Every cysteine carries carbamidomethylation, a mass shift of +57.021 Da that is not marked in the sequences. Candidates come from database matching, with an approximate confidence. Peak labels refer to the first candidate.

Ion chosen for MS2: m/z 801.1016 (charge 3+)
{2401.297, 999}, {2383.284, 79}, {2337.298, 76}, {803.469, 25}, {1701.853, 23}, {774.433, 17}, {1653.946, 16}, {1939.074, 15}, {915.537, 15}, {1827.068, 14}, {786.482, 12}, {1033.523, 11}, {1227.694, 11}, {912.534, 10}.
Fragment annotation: 786.482 -> y7+, 912.534 -> y17++, 1227.694 -> y11+, 1653.946 -> y15+, 1939.074 -> y18+, 2401.297 -> p+
ID: M(+15.99)TK(+86.04)DGLLDVVEALQSPLVDKK [tentative, 40%]

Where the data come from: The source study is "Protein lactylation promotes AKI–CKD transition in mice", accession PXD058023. The biological material was derived from Mus musculus. The sample: material: kidney. The sample was digested using trypsin. Acquisition was done on timsTOF Pro. Multiply charged fragments may be listed at their singly charged m/z, since the data were charge-deconvoluted.